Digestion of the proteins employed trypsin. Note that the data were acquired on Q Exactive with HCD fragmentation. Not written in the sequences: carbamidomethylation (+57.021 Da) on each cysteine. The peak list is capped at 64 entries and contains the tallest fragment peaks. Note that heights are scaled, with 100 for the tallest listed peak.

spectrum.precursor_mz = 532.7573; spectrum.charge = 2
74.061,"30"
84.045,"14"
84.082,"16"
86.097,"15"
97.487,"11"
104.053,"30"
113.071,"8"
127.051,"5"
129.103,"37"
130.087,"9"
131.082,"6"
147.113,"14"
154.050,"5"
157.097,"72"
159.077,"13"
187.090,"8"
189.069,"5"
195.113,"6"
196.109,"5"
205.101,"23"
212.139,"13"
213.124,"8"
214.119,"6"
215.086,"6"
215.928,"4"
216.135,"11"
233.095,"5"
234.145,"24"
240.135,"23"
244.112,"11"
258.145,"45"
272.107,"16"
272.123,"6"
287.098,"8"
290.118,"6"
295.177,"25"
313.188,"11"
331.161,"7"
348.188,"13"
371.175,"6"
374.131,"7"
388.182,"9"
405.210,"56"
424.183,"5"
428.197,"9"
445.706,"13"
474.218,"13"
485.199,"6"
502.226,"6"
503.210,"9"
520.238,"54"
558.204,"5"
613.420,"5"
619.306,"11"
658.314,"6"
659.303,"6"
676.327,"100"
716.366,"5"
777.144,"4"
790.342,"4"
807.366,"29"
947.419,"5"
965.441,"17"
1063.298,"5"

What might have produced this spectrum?
VGTMGVDGNSK
Confidence in the match: confident, 99%

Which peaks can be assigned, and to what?
74.061 [immonium T]; 84.082 [immonium K-NH3]; 104.053 [immonium M]; 129.103 [a2]; 130.087 [y1-NH3]; 131.082 [int GT-CO]; 147.113 [y1]; 157.097 [b2]; 159.077 [int GT]; 189.069 [int MG]; 205.101 [int TM-CO]; 215.086 [int TM-H2O]; 216.135 [y2-H2O]; 233.095 [int TM]; 234.145 [y2]; 240.135 [b3-H2O]; 258.145 [b3]; 272.107 [int GTM-H2O]; 272.123 [int GVD]; 287.098 [int DGN]; 290.118 [int GTM]; 331.161 [y3-NH3]; 348.188 [y3]; 371.175 [b4-H2O]; 374.131 [int DGNS]; 388.182 [y4-NH3]; 405.210 [y4]; 428.197 [b5-H2O]; 445.706 [y9-H2O^2+]; 474.218 [y10-H2O^2+]; 502.226 [y5-H2O]; 503.210 [y5-NH3]; 520.238 [y5]; 619.306 [y6]; 658.314 [y7-H2O]; 659.303 [y7-NH3]; 676.327 [y7]; 790.342 [y8-NH3]; 807.366 [y8]; 947.419 [y10-H2O]; 965.441 [y10]

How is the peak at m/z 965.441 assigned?
m/z 965.441: y10, the last 10 residues (GTMGVDGNSK), charge 1+.